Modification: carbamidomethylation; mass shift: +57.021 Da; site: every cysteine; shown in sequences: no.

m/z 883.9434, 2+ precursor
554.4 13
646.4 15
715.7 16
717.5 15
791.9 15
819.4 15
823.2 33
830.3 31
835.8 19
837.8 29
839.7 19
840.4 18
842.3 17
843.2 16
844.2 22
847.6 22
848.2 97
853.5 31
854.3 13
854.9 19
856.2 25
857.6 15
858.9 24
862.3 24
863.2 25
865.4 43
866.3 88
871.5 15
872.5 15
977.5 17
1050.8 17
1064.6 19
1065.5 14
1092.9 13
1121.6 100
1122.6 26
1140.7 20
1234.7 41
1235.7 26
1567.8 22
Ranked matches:
1) AKDAFLGSFLYEYSR [99%]
Mods: none
Formula: C83H119N19O24
Precursor error: +2.7 ppm
Explained intensity: 32%
Bonds covered: 8 of 14
Precursor neutral mass: 1765.872 Da
Specificity: one end was not made by the enzyme
Interpreted peaks: 554.4 is y4 | 717.5 is y5 | 830.3 is y6 | 977.5 is y7 | 1064.6 is y8 | 1121.6 is y9 | 1234.7 is y10 | 1567.8 is y13 | 646.4 is b6 | 1065.5 is y8+i | 1122.6 is y9+i | 1235.7 is y10+i

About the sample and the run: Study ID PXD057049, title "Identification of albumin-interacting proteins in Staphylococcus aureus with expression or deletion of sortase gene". In terms of species, the sample is from Staphylococcus aureus. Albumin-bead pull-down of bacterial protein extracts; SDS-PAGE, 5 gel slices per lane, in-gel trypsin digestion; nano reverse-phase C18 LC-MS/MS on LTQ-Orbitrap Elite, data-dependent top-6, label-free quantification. Sample conditions: genotype: wild type; treatment: albumin bait; extract: albumin pull-down. Enzyme: trypsin. Instrument: LTQ Orbitrap Elite (fragmentation by CID). Fragment masses are of low resolution, good to about 0.5 m/z.